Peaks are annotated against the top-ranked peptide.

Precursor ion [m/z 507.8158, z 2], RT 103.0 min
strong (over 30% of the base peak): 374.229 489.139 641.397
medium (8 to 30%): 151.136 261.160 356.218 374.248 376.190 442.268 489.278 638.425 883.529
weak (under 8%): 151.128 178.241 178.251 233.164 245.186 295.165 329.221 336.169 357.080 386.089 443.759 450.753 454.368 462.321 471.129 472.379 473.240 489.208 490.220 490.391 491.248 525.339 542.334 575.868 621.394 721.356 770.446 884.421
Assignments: {"245.186": "y2 +LI", "374.229": "y3 +E", "261.160": "b2 +FL", "374.248": "b3 +I", "542.334": "b5 +PA", "641.397": "b6 +V", "770.446": "b7 +E", "883.529": "b8 +L", "356.218": "y3-H2O", "233.164": "a2"}
Top hit: FLIPAVELI (99%)
Chemical formula: C51H83N9O12; Theoretical neutral mass: 1013.6161 Da; Explained intensity: 52%; Cleavages seen: 6 of 8; Source protein: ATP-dependent RNA helicase DDX18 (DDX18, Q9NVP1); Position in protein: 233-241; Organism: Homo sapiens

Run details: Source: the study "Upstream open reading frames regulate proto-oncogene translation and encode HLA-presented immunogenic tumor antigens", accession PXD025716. Taxon: Homo sapiens. Sample conditions: material: CD34-enriched hematopoietic progenitor cells from mobilized blood; clinical group: benign (no hematological malignancy); extract: HLA class I peptides (W6/32 immunoaffinity); method: nano-LC-MS/MS, Orbitrap Fusion Lumos, CID, positive. Data were acquired on peptides that had not been treated with a protease. Fragmentation type: CID.